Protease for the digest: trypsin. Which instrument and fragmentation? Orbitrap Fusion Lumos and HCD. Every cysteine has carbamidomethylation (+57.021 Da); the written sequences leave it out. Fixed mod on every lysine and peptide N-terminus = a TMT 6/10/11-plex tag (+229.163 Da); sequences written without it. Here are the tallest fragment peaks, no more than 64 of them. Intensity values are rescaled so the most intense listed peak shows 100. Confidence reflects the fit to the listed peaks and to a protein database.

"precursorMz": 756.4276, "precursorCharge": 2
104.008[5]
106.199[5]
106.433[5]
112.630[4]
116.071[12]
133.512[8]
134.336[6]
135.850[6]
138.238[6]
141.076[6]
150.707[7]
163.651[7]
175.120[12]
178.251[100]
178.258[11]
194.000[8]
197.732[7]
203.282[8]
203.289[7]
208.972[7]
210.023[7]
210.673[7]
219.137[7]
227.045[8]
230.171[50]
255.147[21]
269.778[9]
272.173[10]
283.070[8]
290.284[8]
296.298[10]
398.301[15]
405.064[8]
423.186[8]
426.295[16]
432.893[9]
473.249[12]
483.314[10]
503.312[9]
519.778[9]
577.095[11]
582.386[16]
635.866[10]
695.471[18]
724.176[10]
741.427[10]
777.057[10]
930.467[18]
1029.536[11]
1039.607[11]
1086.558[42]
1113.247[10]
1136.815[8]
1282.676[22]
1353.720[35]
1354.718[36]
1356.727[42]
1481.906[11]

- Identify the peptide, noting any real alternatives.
  * PVGVLTGGENSPR | near certain

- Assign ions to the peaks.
  175.120 y1 | 230.171 cleaved tag | 255.147 y2-NH3 | 272.173 y2 | 398.301 a2 | 426.295 b2 | 473.249 y4 | 483.314 b3 | 582.386 b4 | 695.471 b5 | 930.467 y9 | 1029.536 y10 | 1039.607 b9 | 1086.558 y11

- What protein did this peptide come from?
  Precorrin-6y C5,15-methyltransferase (Decarboxylating), CbiE subunit (Dhaf_1296, B8G234), residues 187 to 199.

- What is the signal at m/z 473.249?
  The peak at m/z 473.249 is assigned to y4, which represents the last 4 residues (NSPR), charge 1+.

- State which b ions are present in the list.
  b2, b3, b4, b5 and b9.